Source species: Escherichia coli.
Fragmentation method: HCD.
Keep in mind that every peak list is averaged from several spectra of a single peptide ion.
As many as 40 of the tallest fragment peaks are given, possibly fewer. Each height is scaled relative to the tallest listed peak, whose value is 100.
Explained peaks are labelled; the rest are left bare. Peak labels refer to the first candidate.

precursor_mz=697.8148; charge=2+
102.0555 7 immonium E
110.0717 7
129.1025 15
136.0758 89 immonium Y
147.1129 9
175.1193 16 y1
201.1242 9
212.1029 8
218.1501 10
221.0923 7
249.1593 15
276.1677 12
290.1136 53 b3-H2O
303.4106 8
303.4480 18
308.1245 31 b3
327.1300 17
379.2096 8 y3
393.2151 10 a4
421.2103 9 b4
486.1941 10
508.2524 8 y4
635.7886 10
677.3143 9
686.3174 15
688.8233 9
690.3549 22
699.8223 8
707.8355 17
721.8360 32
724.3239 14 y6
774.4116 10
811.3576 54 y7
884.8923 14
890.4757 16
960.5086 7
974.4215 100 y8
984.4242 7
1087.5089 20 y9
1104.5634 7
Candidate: GSYIYSSEEGFR (almost certain)
PTMs: none | Chemical formula: C62H87N15O22 | Theoretical neutral mass: 1393.6150 Da | Explained intensity: 56% | Cleavages seen: 7 of 11 | Protein match: Protease 7 (ompT, P09169) | Protein positions: 166-177 | Taxon: Escherichia coli